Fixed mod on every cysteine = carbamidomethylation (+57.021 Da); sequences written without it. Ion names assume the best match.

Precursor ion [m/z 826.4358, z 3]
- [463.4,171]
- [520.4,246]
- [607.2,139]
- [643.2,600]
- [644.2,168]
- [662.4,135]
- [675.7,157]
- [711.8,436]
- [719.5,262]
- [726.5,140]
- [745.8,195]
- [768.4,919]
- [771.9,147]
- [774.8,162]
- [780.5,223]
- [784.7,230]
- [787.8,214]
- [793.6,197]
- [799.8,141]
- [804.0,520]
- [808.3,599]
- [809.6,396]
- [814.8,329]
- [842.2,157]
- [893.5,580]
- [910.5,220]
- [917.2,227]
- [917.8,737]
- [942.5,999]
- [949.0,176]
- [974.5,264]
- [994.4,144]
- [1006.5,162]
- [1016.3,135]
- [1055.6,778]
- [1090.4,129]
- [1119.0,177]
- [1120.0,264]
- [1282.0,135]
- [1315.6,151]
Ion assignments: y9 942.5; y10 1055.6; b9 910.5; b14++ 662.4; b15++ 711.8; b16++ 768.4; y5 or b10++ 520.4
Leading candidate: VDESVIPAVEGGGIVIPNPNPLSGF
Match confidence: 60%

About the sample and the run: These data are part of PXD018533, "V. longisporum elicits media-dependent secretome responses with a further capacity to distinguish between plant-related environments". The sample was taken from Verticillium longisporum. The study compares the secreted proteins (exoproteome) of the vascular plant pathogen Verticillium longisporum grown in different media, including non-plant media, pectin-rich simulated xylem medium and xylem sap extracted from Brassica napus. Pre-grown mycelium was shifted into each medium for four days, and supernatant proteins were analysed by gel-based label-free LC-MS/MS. Recorded for this sample: strain: Vl43; material: culture supernatant (exoproteome); medium: simulated xylem medium; time: 4 days in test medium after 4 days pre-culture. Proteins were cut into peptides with trypsin. Instrument: LTQ Orbitrap Velos (fragmentation by CID). Fragments were measured at unit resolution, so match them within 0.5 m/z.